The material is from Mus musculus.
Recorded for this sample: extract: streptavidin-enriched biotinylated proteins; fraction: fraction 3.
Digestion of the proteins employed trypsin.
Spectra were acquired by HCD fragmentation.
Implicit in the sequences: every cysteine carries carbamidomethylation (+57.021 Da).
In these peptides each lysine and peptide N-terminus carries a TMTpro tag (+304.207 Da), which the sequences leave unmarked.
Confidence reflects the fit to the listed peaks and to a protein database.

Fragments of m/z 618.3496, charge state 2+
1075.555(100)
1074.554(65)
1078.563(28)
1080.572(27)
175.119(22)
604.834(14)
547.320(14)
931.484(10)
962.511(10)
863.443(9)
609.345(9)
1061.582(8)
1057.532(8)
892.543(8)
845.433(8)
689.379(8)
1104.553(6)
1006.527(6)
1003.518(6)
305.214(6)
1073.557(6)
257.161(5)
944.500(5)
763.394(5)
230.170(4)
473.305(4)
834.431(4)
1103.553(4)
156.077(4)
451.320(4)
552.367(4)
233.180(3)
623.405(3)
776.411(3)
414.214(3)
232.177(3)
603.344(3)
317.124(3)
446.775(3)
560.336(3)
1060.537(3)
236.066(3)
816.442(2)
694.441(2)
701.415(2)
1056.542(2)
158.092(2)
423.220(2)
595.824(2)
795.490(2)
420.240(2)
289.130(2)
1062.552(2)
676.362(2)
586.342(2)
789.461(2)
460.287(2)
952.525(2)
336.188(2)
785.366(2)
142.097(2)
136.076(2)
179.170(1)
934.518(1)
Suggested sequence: PASESSVVR, probability 99%
Modifications: only the fixed ones | Chemical formula: C46[13C]7H91N13[15N]2O18 | Calculated monoisotopic mass: 1234.6842 Da | Mass error: +0.4 ppm | Bond coverage: 8 of 8 | Protein's organism: Mus musculus
What each peak is:
1075.555(100) <?>
1074.554(65) <?>
1078.563(28) <?>
1080.572(27) <?>
175.119(22) <y1>
604.834(14) <?>
547.320(14) <y5>
931.484(10) <?>
962.511(10) <b7>
863.443(9) <b6>
609.345(9) <precursor-H2O^2>
1061.582(8) <b8>
1057.532(8) <?>
892.543(8) <?>
845.433(8) <b6-H2O>
689.379(8) <b4>
1104.553(6) <?>
1006.527(6) <?>
1003.518(6) <?>
305.214(6) <tag ion>
1073.557(6) <?>
257.161(5) <y2-NH3>
944.500(5) <b7-H2O>
763.394(5) <y7>
230.170(4) <?>
473.305(4) <b2>
834.431(4) <y8>
1103.553(4) <?>
156.077(4) <?>
451.320(4) <?>
552.367(4) <?>
233.180(3) <?>
623.405(3) <?>
776.411(3) <b5>
414.214(3) <?>
232.177(3) <?>
603.344(3) <?>
317.124(3) <?>
446.775(3) <?>
560.336(3) <b3>
1060.537(3) <?>
236.066(3) <?>
816.442(2) <?>
694.441(2) <?>
701.415(2) <?>
1056.542(2) <?>
158.092(2) <y1-NH3>
423.220(2) <?>
595.824(2) <?>
795.490(2) <?>
420.240(2) <?>
289.130(2) <?>
1062.552(2) <?>
676.362(2) <y6>
586.342(2) <?>
789.461(2) <?>
460.287(2) <y4>
952.525(2) <?>
336.188(2) <?>
785.366(2) <?>
142.097(2) <?>
136.076(2) <?>
179.170(1) <?>
934.518(1) <a7>